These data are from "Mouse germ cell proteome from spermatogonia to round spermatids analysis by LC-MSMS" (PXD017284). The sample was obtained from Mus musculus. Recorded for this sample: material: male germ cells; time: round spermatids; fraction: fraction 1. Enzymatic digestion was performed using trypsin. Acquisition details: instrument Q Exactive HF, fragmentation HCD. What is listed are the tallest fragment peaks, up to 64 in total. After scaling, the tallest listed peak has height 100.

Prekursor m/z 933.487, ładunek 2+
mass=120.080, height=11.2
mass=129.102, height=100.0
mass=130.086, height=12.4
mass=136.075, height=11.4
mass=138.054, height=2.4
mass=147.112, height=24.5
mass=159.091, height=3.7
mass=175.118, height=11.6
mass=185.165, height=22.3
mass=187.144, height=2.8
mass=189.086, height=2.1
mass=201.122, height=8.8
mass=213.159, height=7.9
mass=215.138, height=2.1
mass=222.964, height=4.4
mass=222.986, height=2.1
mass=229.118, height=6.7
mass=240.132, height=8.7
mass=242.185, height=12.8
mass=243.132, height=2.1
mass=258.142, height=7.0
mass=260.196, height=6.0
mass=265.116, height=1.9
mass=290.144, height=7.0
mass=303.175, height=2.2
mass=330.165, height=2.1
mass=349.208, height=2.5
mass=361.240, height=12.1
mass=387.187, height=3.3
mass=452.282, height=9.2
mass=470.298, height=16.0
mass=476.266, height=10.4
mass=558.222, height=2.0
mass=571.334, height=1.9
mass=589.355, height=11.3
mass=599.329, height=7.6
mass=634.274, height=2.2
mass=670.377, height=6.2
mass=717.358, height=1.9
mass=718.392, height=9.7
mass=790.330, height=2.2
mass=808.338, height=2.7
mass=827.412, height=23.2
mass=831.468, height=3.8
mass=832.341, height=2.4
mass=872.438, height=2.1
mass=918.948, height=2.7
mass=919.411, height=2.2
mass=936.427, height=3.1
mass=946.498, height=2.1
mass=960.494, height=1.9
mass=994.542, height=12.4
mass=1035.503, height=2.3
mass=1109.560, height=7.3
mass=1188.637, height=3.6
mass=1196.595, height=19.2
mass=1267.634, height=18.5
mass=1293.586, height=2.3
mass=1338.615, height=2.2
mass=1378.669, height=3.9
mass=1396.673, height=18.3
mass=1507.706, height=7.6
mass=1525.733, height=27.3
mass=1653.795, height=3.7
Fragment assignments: y1 +K = 147.112; y2 +I = 260.196; y3 +T = 361.240; y4 +D = 476.266; y5 +L = 589.355; y6 +E = 718.392; y7 +L = 831.468; y8 +Y = 994.542; y9 +D = 1109.560; y10 +S = 1196.595; y11 +A = 1267.634; y12 +E = 1396.673; y13 +E = 1525.733; y14 +K = 1653.795; y14²⁺ = 827.412; b2 +VL = 213.159; b4 +KE = 470.298; b5 +E = 599.329; b6 +A = 670.377; b8 +SD = 872.438; b9 +Y = 1035.503; y1-H2O = 129.102; y1-NH3 = 130.086; y2-H2O = 242.185; y5-H2O = 571.334; y12-H2O = 1378.669; y13-H2O = 1507.706; b4-H2O = 452.282; a2 = 185.165; int. TI-CO = 187.144; int. LD-CO = 201.122; int. TI = 215.138; int. LD = 229.118; int. KE-H2O = 240.132; int. LE = 243.132; int. KE = 258.142; int. LDT = 330.165; int. KEE = 387.187; imm Y = 136.075
Peptide call: VLKEEASDYLELDTIK, 99%
Mods: none; Theoretical neutral mass: 1864.9670 Da; Matched intensity: 85%; Cleavages seen: 14 of 15; Taxon: Mus musculus; Neutral mass: 1864.959 Da; Order taken from the database: V1-L2